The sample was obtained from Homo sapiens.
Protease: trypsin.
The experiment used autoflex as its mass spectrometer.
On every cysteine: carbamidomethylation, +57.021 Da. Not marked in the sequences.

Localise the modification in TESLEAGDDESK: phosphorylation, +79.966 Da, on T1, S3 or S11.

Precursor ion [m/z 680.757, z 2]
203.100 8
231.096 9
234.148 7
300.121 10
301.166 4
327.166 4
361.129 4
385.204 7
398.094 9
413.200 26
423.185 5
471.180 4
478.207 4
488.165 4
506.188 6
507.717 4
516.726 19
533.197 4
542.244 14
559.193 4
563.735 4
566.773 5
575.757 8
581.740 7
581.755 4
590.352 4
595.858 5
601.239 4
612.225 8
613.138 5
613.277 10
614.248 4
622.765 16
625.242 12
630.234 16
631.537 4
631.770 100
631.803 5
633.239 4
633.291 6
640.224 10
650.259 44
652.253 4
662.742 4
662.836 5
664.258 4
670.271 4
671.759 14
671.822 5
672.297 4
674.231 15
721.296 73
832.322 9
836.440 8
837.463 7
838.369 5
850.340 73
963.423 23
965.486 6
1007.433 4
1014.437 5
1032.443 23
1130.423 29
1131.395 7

site: S3 | peptide: TES[Phospho]LEAGDDESK. b2+ at 231.096, y11++ at 630.234 and y10+ at 1130.423: consistent with S3, not with T1. Looking at y6+ at 650.259, y7+ at 721.296 and y8+ at 850.340, the match is with S3, not with S11.

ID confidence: 0.99
Assignments: 631.770 precursor-H3PO4++ | 850.340 y8+ | 721.296 y7+ | 650.259 y6+ | 1130.423 y10+ | 413.200 b4-H3PO4+ | 1032.443 y10-H3PO4+ | 963.423 y9+ | 516.726 y10-H3PO4++ | 630.234 y11++ | 542.244 b5-H3PO4+ | 671.759 precursor-H2O++ | 300.121 b3-H3PO4+ | 640.224 b5+ | 613.277 b6-H3PO4+ | 398.094 b3+ | 832.322 y8-H2O+ | 231.096 b2+ | 612.225 a5+ | 203.100 a2+ | 478.207 y4+ | 633.239 y6-NH3+